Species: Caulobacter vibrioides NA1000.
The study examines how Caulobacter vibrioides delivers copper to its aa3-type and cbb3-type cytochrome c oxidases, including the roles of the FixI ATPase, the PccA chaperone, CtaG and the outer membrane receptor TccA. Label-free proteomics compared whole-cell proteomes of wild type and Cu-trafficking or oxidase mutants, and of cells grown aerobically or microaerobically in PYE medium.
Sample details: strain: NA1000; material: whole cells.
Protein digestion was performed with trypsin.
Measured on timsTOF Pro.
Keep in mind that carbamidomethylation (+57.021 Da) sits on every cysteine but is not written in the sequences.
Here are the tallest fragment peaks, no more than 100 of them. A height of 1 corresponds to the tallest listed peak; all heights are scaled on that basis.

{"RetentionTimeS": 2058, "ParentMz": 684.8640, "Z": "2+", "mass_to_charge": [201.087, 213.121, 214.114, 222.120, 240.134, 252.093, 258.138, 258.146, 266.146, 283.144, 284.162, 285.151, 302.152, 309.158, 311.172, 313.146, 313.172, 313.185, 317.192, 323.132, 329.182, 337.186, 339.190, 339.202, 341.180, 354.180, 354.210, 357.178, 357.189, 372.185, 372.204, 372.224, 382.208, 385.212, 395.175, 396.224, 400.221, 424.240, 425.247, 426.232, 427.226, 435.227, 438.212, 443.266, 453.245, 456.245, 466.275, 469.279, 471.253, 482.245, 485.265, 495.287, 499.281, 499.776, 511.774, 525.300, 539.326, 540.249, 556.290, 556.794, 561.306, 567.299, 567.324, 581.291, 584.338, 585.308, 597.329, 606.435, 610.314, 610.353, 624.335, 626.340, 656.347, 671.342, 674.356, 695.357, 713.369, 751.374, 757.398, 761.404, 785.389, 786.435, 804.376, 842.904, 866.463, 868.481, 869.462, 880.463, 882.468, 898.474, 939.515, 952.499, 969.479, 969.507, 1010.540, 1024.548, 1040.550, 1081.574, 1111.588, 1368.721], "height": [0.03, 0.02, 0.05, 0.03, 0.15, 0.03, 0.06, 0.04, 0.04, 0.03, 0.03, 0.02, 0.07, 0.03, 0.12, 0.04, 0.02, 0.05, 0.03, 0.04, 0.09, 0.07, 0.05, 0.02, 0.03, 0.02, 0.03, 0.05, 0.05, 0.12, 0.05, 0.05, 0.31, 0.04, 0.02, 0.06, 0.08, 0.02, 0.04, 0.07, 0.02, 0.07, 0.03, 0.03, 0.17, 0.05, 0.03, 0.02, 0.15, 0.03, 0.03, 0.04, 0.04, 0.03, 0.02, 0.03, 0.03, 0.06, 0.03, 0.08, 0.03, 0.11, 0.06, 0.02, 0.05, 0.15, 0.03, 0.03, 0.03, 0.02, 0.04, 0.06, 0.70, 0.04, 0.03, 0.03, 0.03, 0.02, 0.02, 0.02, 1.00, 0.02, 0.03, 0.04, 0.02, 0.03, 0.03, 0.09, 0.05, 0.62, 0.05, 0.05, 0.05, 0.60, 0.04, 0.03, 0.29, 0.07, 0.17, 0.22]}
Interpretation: ASVAAALEAS[Dehydrated]AQAAR, probability 85%
Modifications: dehydration on S10; Mass error: -1.7 ppm; From protein: 5-methyltetrahydropteroyltriglutamate--homocysteine methyltransferase (metE, Q9AAW1); Location: 389-403; Taxon: Caulobacter vibrioides; Stretches of unproven order: A1-V3, S10-Q12, A13-R15
Peak annotations: 201.087 [internal-EA], 240.134 [b3-18], 258.146 [b3], 311.172 [b4-18], 313.185 [internal-VAAA], 317.192 [y3], 329.182 [b4], 372.224 [a5], 382.208 [b5-18], 400.221 [b5], 453.245 [b6-18], 471.253 [b6], 485.265 [y10(2+)], 511.774 [y11-18(2+)], 556.290 [y12(2+)], 567.299 [y6-18], 584.338 [b7], 585.308 [y6], 597.329 [y13-17(2+)], 656.347 [y7], 713.369 [b8], 785.389 [y8], 880.463 [y9-18], 898.474 [y9], 952.499 [y10-17], 969.507 [y10], 1040.550 [y11], 1111.588 [y12], 1368.721 [prec]